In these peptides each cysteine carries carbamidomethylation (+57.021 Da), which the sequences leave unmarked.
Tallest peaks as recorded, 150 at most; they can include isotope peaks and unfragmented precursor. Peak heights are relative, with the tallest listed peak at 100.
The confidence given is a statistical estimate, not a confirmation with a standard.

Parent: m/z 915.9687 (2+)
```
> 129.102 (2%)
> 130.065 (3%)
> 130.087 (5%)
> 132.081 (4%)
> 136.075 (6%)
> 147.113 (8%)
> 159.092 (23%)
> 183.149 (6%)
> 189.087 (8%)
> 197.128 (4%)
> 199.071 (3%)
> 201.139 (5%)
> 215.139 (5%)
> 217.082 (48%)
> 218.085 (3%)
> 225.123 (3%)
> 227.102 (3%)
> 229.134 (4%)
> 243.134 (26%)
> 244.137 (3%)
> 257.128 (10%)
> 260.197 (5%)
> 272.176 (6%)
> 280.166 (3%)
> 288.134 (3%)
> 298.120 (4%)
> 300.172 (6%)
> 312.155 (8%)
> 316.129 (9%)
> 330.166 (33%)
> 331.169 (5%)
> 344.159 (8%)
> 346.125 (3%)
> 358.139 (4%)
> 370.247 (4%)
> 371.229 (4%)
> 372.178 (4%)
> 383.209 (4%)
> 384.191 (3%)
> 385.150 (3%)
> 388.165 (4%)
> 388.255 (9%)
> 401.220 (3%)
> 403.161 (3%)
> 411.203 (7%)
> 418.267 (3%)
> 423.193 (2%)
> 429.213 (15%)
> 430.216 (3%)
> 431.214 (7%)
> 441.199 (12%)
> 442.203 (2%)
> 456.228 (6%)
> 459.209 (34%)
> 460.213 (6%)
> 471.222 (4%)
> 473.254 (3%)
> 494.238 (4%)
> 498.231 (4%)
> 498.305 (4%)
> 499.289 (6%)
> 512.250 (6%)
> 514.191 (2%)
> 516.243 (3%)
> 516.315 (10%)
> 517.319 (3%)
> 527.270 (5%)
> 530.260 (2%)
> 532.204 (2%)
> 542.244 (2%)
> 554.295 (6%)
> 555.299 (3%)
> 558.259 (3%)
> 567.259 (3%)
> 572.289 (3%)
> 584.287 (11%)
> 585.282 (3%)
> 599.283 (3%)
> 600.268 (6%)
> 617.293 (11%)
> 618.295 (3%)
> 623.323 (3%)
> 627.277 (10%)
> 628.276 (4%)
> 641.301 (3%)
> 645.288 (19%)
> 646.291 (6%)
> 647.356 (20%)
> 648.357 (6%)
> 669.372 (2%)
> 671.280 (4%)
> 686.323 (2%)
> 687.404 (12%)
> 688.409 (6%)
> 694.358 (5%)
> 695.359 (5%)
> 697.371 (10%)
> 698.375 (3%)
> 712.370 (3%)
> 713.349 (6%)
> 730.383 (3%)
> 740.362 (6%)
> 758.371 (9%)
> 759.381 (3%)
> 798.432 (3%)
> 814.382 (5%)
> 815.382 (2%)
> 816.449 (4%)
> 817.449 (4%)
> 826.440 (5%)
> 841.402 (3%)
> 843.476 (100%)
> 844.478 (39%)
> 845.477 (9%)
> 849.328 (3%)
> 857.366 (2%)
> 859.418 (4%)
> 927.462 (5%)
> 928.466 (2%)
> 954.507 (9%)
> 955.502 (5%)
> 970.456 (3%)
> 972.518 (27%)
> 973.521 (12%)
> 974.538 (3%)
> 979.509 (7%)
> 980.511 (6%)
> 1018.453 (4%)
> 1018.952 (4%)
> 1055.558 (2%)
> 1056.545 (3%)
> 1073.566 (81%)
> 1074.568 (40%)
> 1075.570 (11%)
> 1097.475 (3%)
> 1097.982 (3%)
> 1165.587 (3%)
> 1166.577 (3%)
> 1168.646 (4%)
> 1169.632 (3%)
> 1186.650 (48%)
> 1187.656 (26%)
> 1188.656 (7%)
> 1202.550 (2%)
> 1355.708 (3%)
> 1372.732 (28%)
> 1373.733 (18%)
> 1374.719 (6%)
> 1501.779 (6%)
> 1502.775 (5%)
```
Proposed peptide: SELEWLTEPVMQQIK (very high, 99%)
PTMs: none | Elemental formula: C82H131N19O26S | Intensity explained: 79% | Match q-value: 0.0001 | From protein: Ankyrin repeat protein 1 (GL50803_0027925, A8B440) | Neutral mass: 1829.923 Da
Annotation:
y1-H2O: 129.10
y1-NH3: 130.09
y1: 147.11
imm. W: 159.09
a2: 189.09
internal PV: 197.13
b2-H2O: 199.07
internal LT: 215.14
b2: 217.08
b2 M+1: 218.09
internal EL-H2O: 225.12
internal EP: 227.10
internal EL: 243.13
internal EL M+1: 244.14
y2: 260.20
internal WL-CO: 272.18
internal EW-CO: 288.13
internal EW-H2O: 298.12
internal WL: 300.17
b3-H2O: 312.16
internal EW: 316.13
b3: 330.17
b3 M+1: 331.17
y3-H2O: 370.25
y3-NH3: 371.23
internal ELE: 372.18
internal WLT-H2O: 383.21
internal MQQ: 388.17
y3: 388.26
internal WLT: 401.22
internal LEW-H2O: 411.20
internal LEW: 429.21
internal LEW M+1: 430.22
a4: 431.21
b4-H2O: 441.20
b4-H2O M+1: 442.20
internal PVMQ: 456.23
b4: 459.21
b4 M+1: 460.21
y4-H2O: 498.31
y4-NH3: 499.29
y4: 516.32
y4 M+1: 517.32
internal EWLT: 530.26
internal ELEW: 558.26
internal PVMQQ: 584.29
a5: 617.29
a5 M+1: 618.30
b5-H2O: 627.28
b5-H2O M+1: 628.28
b5: 645.29
b5 M+1: 646.29
y5: 647.36
y5 M+1: 648.36
internal PVMQQI: 697.37
internal PVMQQI M+1: 698.38
b6-H2O: 740.36
b6: 758.37
b6 M+1: 759.38
b7-H2O: 841.40
y7: 843.48
y7 M+1: 844.48
y7 M+2: 845.48
b7: 859.42
y8-H2O: 954.51
y8-H2O M+1: 955.50
b8-H2O: 970.46
y8: 972.52
y8 M+1: 973.52
y9-H2O: 1055.56
y9-NH3: 1056.55
y9: 1073.57
y9 M+1: 1074.57
y9 M+2: 1075.57
b10-H2O: 1166.58
y10-H2O: 1168.65
y10-NH3: 1169.63
y10: 1186.65
y10 M+1: 1187.66
y10 M+2: 1188.66
y11-NH3: 1355.71
y11: 1372.73
y11 M+1: 1373.73
y12: 1501.78
y12 M+1: 1502.78

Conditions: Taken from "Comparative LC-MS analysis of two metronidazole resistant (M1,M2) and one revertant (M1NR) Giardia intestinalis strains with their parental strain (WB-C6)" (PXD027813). Taxon: Giardia lamblia ATCC 50803. Sample conditions: material: trophozoite cells; medium: TYI-S-33; strain: WB-C6; genotype: parental, metronidazole sensitive. The proteins were cleaved with trypsin. MS/MS on Q Exactive Plus, fragmentation by HCD.